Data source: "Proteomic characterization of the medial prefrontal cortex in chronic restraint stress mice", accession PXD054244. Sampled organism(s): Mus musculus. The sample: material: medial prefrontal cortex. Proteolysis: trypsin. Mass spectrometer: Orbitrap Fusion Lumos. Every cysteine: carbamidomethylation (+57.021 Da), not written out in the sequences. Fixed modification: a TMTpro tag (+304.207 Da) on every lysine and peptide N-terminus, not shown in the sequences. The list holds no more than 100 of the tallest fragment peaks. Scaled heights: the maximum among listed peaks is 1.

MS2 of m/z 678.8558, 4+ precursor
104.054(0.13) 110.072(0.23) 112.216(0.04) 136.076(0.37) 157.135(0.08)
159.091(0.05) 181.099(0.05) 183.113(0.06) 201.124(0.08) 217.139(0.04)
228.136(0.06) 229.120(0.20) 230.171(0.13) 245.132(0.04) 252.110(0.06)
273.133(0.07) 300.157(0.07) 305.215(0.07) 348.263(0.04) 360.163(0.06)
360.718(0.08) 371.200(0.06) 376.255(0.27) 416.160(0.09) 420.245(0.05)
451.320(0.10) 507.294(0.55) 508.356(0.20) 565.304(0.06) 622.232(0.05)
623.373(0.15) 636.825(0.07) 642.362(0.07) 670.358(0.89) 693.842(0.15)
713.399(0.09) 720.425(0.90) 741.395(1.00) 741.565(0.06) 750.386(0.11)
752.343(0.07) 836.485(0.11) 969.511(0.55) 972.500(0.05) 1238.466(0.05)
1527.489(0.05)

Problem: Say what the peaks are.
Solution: 451.320 (y1+ +K), 623.373 (y3+ +DG), 720.425 (y4+ +P), 360.718 (y4++), 636.825 (y8++), 693.842 (y9++ +N), 750.386 (y10++ +L), 376.255 (b1+ +A), 507.294 (b2+ +M), 670.358 (b3+ +Y), 741.395 (b4+ +A), 969.511 (b6+ +ID), 420.245 (y5-H2O++), 348.263 (a1+), 642.362 (a3+), 713.399 (a4+), 201.124 (internal ID-CO), 217.139 (internal LM-CO), 228.136 (internal LN), 229.120 (internal ID), 245.132 (internal LM), 252.110 (internal NH), 300.157 (internal AID), 360.163 (internal DLM), 416.160 (internal NWD), 104.054 (imm M), 110.072 (imm H), 136.076 (imm Y), 159.091 (imm W), 305.215 (cleaved tag)

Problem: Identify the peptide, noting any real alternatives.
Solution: AMYAIDLMLNWDNHPDGK
Est. probability: 0.99

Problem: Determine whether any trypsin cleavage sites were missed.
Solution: None present.

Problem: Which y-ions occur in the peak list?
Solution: y1, y3, y4, y8, y9 and y10.

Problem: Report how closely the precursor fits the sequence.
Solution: Theoretical m/z = 678.8497, thus error = +9.0 ppm.